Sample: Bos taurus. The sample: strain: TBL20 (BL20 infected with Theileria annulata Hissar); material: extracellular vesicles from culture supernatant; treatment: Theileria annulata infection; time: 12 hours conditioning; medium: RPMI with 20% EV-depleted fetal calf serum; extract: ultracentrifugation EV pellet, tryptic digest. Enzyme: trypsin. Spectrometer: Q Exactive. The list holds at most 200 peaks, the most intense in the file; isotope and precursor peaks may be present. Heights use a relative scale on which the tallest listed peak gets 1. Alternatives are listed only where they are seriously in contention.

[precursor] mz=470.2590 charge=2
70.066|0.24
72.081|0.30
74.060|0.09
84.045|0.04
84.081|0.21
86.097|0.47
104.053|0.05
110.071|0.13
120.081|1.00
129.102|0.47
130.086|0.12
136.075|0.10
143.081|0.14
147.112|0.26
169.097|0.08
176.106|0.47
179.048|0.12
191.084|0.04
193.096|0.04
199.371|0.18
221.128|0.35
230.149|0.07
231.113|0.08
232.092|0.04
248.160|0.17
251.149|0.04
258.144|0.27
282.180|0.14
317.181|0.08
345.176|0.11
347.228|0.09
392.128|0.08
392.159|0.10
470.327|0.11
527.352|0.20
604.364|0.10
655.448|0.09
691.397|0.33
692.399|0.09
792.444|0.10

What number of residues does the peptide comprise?
The peptide is 8 residues long.

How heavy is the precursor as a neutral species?
It is 938.503 Da, since (m/z − 1.00728) × 2 gives that value.

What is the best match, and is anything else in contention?
#1 KESFTVTK, very high, 98%

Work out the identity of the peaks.
y1 = 147.112, y2 = 248.160, y3 = 347.228, b2 = 258.144, b3 = 345.176, y1-H2O = 129.102, y1-NH3 = 130.086, a2 = 230.149, a3 = 317.181, V immonium = 72.081, T immonium = 74.060, E-H2O immonium = 84.045, K-NH3 immonium = 84.081, F immonium = 120.081

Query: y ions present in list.
y1, y2 and y3.

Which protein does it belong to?
Death domain containing 1 (DTHD1, F1MRG2), residues 427 to 434.